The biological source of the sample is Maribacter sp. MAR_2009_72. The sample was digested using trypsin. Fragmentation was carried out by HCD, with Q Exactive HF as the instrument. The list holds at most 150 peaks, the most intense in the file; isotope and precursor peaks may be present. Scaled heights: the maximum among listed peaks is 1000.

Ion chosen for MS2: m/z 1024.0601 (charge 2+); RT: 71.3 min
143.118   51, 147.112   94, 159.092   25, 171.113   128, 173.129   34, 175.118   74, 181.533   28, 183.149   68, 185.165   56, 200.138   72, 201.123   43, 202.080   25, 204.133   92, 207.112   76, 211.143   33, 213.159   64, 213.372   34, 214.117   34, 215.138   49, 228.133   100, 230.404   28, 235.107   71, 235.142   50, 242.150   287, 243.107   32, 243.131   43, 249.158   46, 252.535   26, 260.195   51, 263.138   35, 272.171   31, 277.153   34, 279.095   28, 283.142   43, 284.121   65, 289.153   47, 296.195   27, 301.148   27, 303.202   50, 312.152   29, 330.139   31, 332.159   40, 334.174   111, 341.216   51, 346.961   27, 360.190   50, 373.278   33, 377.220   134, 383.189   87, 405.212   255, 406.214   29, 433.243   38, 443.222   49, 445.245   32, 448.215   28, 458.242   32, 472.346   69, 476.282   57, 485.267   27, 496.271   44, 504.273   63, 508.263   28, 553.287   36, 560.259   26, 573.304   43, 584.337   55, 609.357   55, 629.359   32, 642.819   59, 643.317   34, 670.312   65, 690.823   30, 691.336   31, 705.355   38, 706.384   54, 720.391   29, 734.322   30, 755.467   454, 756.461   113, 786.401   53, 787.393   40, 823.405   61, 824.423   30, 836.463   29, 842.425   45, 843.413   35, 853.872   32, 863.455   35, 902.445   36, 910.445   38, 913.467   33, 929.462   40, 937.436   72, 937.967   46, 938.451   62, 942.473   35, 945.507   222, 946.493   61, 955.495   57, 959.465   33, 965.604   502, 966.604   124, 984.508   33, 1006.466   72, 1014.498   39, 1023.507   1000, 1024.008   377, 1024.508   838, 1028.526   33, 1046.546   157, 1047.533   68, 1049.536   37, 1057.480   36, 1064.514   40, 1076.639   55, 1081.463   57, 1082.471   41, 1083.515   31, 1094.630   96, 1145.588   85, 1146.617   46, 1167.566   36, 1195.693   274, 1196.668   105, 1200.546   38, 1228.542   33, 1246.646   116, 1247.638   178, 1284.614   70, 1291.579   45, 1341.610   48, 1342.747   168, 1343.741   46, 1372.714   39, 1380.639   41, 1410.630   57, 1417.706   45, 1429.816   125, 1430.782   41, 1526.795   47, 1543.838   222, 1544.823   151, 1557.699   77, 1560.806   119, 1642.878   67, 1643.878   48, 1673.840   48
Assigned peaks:
mz,ion
143.118,a2
147.112,y1
171.113,b2
242.150,b3
260.195,y2
283.142,internal VNS-H2O
284.121,internal PAD
301.148,internal VNS
334.174,internal VAY
373.278,y3
377.220,a4
383.189,internal PADV
405.212,b4
406.214,b4 13C
433.243,internal VAYV
448.215,internal AYVN
472.346,y4
476.282,a5
504.273,b5
609.357,internal PADVLL
705.355,b7
706.384,y13-H2O++
755.467,y7
965.604,y9
966.604,y9 13C
1064.514,b10-H2O
1076.639,y10-H2O
1094.630,y10
1195.693,y11
1342.747,y12
1343.741,y12 13C
1429.816,y13
1526.795,y14-NH3
1543.838,y14
1642.878,y15
1643.878,y15 13C
Rank 1: AVAYVNSFTEPIPADVLLK, 0.99
Calculated monoisotopic mass: 2046.1037 Da | Mass error: +0.9 ppm | Intensity explained: 34% | Cleavages seen: 14 of 18 | Observed mass: 2046.106 Da